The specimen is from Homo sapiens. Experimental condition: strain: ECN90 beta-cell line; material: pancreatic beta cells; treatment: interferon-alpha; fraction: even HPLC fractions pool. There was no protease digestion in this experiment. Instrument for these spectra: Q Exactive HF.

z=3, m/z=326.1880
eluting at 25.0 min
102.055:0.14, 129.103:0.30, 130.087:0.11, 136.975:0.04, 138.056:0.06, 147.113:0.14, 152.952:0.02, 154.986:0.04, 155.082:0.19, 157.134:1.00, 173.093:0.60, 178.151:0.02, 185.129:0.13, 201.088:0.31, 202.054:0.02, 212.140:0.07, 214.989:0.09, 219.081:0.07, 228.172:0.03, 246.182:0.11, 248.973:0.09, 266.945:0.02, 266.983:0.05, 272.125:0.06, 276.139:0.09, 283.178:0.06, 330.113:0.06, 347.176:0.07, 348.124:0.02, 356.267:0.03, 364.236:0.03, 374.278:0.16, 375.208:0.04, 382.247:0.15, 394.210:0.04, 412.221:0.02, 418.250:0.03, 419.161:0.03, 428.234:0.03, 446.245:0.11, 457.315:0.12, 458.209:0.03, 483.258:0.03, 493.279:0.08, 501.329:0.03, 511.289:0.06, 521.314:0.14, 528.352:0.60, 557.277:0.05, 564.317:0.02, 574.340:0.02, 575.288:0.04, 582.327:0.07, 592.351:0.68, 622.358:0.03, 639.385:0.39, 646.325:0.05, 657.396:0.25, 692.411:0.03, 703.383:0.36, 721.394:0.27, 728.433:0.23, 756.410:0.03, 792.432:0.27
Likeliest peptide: AIAEAM[+15.9949]KVK, near certain, 99%
Modified residues: oxidation on M6 | Molecular formula: C42H77N11O13S | Calculated mass: 975.5423 Da | Bonds covered: 7 of 8 | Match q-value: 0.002 | Source protein: Dachshund homolog 1 (DACH1, Q9UI36) | Residues: 337-345 | Organism: Homo sapiens | Neutral mass: 975.542 Da | Stretches of unproven order: A1-I2
Ions assigned:
102.055:0.14 = Imm-E, 129.103:0.30 = y1-H2O, 130.087:0.11 = y1-NH3, 136.975:0.04 = unknown, 138.056:0.06 = unknown, 147.113:0.14 = y1, 152.952:0.02 = unknown, 154.986:0.04 = unknown, 155.082:0.19 = unknown, 157.134:1.00 = a2, 173.093:0.60 = unknown, 178.151:0.02 = unknown, 185.129:0.13 = b2, 201.088:0.31 = unknown, 202.054:0.02 = unknown, 212.140:0.07 = unknown, 214.989:0.09 = unknown, 219.081:0.07 = unknown, 228.172:0.03 = a3, 246.182:0.11 = y2, 248.973:0.09 = unknown, 266.945:0.02 = unknown, 266.983:0.05 = unknown, 272.125:0.06 = internal-AEA, 276.139:0.09 = unknown, 283.178:0.06 = unknown, 330.113:0.06 = internal-EAM[+15.9949]-H2O, 347.176:0.07 = internal-AM[+15.9949]K, 348.124:0.02 = internal-EAM[+15.9949], 356.267:0.03 = y3-H2O, 364.236:0.03 = unknown, 374.278:0.16 = y3, 375.208:0.04 = internal-M[+15.9949]KV, 382.247:0.15 = unknown, 394.210:0.04 = unknown, 412.221:0.02 = unknown, 418.250:0.03 = unknown, 419.161:0.03 = internal-AEAM[+15.9949], 428.234:0.03 = unknown, 446.245:0.11 = internal-AM[+15.9949]KV, 457.315:0.12 = y4-CH4SO, 458.209:0.03 = unknown, 483.258:0.03 = unknown, 493.279:0.08 = unknown, 501.329:0.03 = unknown, 511.289:0.06 = unknown, 521.314:0.14 = y4, 528.352:0.60 = y5-CH4SO, 557.277:0.05 = unknown, 564.317:0.02 = unknown, 574.340:0.02 = unknown, 575.288:0.04 = unknown, 582.327:0.07 = unknown, 592.351:0.68 = y5, 622.358:0.03 = unknown, 639.385:0.39 = unknown, 646.325:0.05 = unknown, 657.396:0.25 = y6-CH4SO, 692.411:0.03 = unknown, 703.383:0.36 = y6-H2O, 721.394:0.27 = y6, 728.433:0.23 = y7-CH4SO, 756.410:0.03 = unknown, 792.432:0.27 = y7